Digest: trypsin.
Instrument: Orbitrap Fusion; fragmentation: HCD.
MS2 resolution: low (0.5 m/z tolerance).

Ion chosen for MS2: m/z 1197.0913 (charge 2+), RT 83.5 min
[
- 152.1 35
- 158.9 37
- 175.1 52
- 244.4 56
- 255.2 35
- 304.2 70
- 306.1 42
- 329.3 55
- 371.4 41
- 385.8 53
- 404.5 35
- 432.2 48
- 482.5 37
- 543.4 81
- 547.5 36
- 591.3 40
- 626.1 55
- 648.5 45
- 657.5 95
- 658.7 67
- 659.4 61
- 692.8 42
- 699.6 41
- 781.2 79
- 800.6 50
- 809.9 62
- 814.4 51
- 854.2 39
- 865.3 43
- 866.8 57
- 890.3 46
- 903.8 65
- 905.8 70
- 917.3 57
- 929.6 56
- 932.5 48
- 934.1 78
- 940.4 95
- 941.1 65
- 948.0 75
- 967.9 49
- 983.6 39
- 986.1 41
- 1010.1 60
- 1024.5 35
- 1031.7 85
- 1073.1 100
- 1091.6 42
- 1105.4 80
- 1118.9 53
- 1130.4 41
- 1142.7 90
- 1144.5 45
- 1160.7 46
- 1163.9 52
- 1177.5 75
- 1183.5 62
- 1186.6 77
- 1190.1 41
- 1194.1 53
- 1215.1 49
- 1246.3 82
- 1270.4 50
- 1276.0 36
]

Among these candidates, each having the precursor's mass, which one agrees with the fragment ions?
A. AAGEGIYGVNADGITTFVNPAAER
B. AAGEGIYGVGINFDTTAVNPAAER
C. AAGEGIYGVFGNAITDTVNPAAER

A, sequence AAGEGIYGVNADGITTFVNPAAER. b and y ions with a match: 13 for A, 9 for B and 10 for C.

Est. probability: 0.99
Fragment matches: 175.1 y1+, 304.2 y2+, 543.4 y5+, 657.5 y6+, 903.8 y8+, 866.8 y17++, 948.0 y18++, 329.3 b4+, 932.5 b10+